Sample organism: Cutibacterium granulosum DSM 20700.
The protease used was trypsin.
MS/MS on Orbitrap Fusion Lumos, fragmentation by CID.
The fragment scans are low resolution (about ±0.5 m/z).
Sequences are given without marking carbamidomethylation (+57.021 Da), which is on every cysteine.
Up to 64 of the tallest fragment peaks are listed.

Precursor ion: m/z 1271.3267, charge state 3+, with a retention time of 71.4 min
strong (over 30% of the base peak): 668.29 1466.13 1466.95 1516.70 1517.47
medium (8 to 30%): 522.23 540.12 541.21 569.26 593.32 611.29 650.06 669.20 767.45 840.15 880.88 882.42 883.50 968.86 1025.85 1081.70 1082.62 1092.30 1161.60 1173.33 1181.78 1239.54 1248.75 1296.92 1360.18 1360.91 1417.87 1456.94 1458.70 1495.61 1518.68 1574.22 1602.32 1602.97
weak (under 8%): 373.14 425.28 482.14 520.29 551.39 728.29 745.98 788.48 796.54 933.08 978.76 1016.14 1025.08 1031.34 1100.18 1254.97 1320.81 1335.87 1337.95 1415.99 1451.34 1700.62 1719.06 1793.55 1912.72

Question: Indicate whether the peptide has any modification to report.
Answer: Yes, report cyclisation to pyroglutamate on the N-terminus.

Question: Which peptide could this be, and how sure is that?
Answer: [Gln->pyro-Glu]-QAIEDAGLTPDQIDTVIIASVSHHRPSPSLATYVAR
Posterior probability: 0.99

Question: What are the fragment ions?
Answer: y27++ = 1466.13 | y28++ = 1516.70 | b7 = 668.29 | b6 = 611.29 | y18++ = 968.86 | y25++ = 1360.18 | y22++ = 1181.78 | b31++ = 1602.32 | y27-H2O++ = 1456.94 | b5 = 540.12 | b6-H2O = 593.32 | b5-H2O = 522.23 | b9 = 882.42 | y11 = 1161.60 | y15++ = 840.15 | b7 iso1 = 669.20 | y20++ = 1081.70 | y19++ = 1025.08 | y19-H2O++ = 1016.14 | y14++ = 796.54 | y17++ = 933.08 | b13 = 1335.87 | y22+++ = 788.48 | b4 = 425.28

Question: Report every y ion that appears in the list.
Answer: y11, y14, y15, y17, y18, y19, y20, y22, y25, y27 and y28.

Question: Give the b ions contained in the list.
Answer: b4, b5, b6, b7, b9, b13 and b31.

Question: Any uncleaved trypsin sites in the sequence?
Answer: None present.

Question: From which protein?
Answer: 3-oxoacyl-[acyl-carrier-protein] synthase 3 (H641_00814, U1FFC8), residues 73 to 108; it is shared, with other genes numbering 1.